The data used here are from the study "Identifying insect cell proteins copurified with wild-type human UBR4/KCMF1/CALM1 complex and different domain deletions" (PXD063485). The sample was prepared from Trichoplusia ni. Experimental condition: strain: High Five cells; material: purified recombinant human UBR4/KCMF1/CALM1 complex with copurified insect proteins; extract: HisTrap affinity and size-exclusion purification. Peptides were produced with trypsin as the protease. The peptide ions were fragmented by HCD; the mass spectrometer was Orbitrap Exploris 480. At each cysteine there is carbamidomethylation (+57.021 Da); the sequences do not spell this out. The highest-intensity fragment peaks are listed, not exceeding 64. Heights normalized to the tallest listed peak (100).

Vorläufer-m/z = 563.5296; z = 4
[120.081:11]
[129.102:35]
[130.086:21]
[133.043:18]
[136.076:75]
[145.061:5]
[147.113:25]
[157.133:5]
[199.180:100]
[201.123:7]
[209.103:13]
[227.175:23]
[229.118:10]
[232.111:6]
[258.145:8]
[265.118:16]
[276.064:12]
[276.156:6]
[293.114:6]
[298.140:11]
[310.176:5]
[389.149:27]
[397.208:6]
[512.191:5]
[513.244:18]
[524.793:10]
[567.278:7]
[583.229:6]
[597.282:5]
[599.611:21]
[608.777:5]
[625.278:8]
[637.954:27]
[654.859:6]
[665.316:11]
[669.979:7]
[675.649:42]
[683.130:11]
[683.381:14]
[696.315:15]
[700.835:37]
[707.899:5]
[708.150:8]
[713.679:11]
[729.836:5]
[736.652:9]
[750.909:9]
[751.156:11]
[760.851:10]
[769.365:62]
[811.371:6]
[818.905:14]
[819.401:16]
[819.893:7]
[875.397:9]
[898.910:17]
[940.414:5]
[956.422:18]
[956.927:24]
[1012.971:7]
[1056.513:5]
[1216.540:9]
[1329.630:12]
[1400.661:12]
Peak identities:
  147.113 y1 +K
  276.156 y2 +E
  567.278 y4 +YQ
  1056.513 y8
  1216.540 y9 +C
  608.777 y9++
  1329.630 y10 +I
  665.316 y10++
  1400.661 y11 +A
  700.835 y11++
  769.365 y12++ +H
  513.244 y12+++
  818.905 y13++ +V
  898.910 y14++ +C
  599.611 y14+++
  956.422 y15++ +D
  637.954 y15+++
  1012.971 y16++ +L
  675.649 y16+++
  227.175 b2 +II
  129.102 y1-H2O
  130.086 y1-NH3
  258.145 y2-H2O
  760.851 y12-NH3++
  199.180 a2
  201.123 LD-CO internal
  209.103 HA internal
  229.118 LD internal
  276.064 DC internal
  389.149 LDC internal
  512.191 DCVH internal
  120.081 F immonium
  133.043 C(cam) immonium
  136.076 Y immonium
  819.401 y13++ isotope
  956.927 y15++ isotope
Best candidate: IILDCVHAICAFRDYQEK, 0.99
PTMs: only the fixed ones
Elemental formula: C99H155N27O29S2
Monoisotopic mass: 2250.0925 Da
Explained intensity: 77%
Bonds covered: 12 of 17
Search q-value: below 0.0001
Species: Trichoplusia ni
Observed mass: 2250.089 Da